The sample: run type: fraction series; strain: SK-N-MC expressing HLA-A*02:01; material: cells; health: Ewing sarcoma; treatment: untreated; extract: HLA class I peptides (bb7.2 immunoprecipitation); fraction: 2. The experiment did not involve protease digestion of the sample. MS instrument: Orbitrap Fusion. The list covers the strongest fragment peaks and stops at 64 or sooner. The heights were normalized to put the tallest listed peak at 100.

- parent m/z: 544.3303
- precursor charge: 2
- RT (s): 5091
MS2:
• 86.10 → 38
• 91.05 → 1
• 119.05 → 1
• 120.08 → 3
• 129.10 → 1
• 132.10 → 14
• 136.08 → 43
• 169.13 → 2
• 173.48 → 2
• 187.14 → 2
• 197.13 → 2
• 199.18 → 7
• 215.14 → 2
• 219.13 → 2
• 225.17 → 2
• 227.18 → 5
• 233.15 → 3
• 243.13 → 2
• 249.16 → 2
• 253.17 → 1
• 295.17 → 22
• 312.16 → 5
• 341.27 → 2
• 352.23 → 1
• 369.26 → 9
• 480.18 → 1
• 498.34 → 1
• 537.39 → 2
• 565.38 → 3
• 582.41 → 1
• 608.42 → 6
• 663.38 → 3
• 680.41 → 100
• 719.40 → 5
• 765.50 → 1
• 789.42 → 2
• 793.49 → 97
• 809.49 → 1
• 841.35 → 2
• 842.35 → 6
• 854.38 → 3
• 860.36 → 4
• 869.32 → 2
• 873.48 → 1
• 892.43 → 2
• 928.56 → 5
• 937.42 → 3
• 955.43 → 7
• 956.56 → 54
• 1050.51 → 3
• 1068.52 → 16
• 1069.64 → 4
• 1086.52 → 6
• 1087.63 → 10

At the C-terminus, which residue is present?
Leucine or isoleucine, L/I.

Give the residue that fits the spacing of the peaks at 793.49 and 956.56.
The interval measures 163.07 and matches tyrosine (Y), residue mass 163.06.

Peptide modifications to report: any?
No modifications to list.

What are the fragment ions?
132.10 y1
295.17 y2
719.40 y6
369.26 b3
565.38 b5
680.41 b6
793.49 b7
956.56 b8
253.17 b2-NH3
352.23 b3-NH3
663.38 b6-NH3
341.27 a3
537.39 a5
765.50 a7
928.56 a8
169.13 int(VP-CO)
197.13 int(VP)
312.16 int(PVD)
86.10 Imm-L/I
136.08 Imm-Y

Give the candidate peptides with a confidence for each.
RIVPVDIYI
Conf.: confident
Competing matches: none